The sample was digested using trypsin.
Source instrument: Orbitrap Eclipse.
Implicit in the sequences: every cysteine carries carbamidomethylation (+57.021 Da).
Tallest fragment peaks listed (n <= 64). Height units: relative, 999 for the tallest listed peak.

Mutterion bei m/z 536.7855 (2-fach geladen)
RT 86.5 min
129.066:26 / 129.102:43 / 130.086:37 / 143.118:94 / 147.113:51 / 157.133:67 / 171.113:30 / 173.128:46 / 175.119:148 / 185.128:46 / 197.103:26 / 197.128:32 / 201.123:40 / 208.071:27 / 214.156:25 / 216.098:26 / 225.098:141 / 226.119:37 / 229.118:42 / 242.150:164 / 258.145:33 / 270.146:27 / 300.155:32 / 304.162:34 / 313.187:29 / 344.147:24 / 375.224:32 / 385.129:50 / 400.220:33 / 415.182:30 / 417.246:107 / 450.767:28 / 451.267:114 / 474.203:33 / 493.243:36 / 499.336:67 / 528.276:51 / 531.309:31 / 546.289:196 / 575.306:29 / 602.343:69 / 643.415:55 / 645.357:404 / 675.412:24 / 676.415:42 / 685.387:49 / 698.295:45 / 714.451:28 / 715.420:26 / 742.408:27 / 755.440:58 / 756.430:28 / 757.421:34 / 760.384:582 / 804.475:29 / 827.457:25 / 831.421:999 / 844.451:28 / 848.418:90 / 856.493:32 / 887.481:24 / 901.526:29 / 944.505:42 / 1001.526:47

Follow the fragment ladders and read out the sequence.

For the precursor at m/z 536.7855 in charge state 2+, the neutral mass is 1071.556 Da.

y series, read from the C-terminus, beginning at water plus a proton (19.018):
y1 175.119: +156.101 = R
y2 304.162: +129.043 = E
y3 417.246: +113.084 = L/I
y4 546.289: +129.043 = E
y5 645.357: +99.068 = V
y6 760.384: +115.027 = D
y7 831.421: +71.037 = A
y8 944.505: +113.084 = L/I
y9 1001.526: +57.021 = G
Delta mass, final y ion to intact peptide (MH+): 71.04 = A

b ions: N-terminus first, starting mass one proton (1.007):
b ion 129.066: +128.059 = possibly Q, or A + G
b ion 242.150: +113.084 = L/I
b ion 313.187: +71.037 = A

The match is the peptide AGIADVEIER. Its calculated mass is 1071.556 Da. Telling L from I takes more than these masses.

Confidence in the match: 0.99
Peak assignments:
129.066  b2
143.118  GI-CO internal
157.133  IA-CO internal
171.113  GI internal
175.119  y1
185.128  IA internal
201.123  VE-CO internal
214.156  a3
229.118  VE internal
242.150  b3
300.155  IAD internal
304.162  y2
313.187  b4
344.147  DVE internal
400.220  y3-NH3
415.182  ADVE internal
417.246  y3
528.276  precursor-NH3++
546.289  y4
645.357  y5
760.384  y6
831.421  y7
944.505  y8
1001.526  y9
Further peaks fit a co-eluting peptide: SHCIAEVEK, 2+, precursor 536.76. Ions: y1 147.113, b2 225.098, y3 375.224, b3 385.129, y5 575.306, b6 698.295, y7 848.418